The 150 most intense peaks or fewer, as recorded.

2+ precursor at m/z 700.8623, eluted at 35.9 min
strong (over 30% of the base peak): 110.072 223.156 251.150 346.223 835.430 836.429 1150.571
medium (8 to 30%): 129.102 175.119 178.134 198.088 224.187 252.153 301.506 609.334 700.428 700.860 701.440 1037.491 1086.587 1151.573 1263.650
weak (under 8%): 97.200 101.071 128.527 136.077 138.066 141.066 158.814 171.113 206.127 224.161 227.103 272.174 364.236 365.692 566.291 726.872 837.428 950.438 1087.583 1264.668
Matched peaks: 175.119 y1 +R, 609.334 y5, 835.430 y7 +PE, 1037.491 y9 +SD, 1150.571 y10 +L, 1263.650 y11 +L, 251.150 b2 +HL, 364.236 b3 +L, 566.291 b5 +SD, 346.223 b3-18, 223.156 a2, 700.860 parent^2, 227.103 PE internal, 110.072 immonium H, 136.077 immonium Y, 224.161 a2+i, 252.153 b2+i, 836.429 y7+i, 837.428 y7+2i, 1151.573 y10+i
Likeliest peptide: HLLSDPEYGTLR
Estimated confidence: 0.99
Modified residues: none | Chemical formula: C62H97N17O20 | Cleavages seen: 6 of 11 | Protein's organism: Streptomyces peucetius | Observed mass: 1399.710 Da | Order taken from the database: S4-D5, P6-E7, Y8-L11

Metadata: Origin (species): Streptomyces peucetius subsp. caesius. Proteolytic enzyme: trypsin. For these measurements the instrument was Q Exactive HF and fragmentation was done by HCD.